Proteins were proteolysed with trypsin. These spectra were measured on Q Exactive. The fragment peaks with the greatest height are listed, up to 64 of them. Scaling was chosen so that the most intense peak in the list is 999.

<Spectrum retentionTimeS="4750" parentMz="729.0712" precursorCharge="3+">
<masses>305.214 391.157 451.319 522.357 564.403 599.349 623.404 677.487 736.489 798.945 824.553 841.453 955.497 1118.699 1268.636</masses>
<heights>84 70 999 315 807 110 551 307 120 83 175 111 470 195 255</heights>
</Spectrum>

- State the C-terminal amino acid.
  That is lysine (K).

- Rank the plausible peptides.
  * (+304.21)-FFNQNIMSYITAK(+304.21), 99%

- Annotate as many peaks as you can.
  [(305.214, "whole tag"), (451.319, "y1"), (522.357, "y2"), (599.349, "b2"), (623.404, "y3"), (736.489, "y4"), (841.453, "b4"), (955.497, "b5"), (1268.636, "b8-H2O")]

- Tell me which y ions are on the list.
  y1, y2, y3 and y4.

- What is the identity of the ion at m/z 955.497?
  m/z 955.497 is identified as b5, representing the first 5 residues (FFNQN), charge 1+.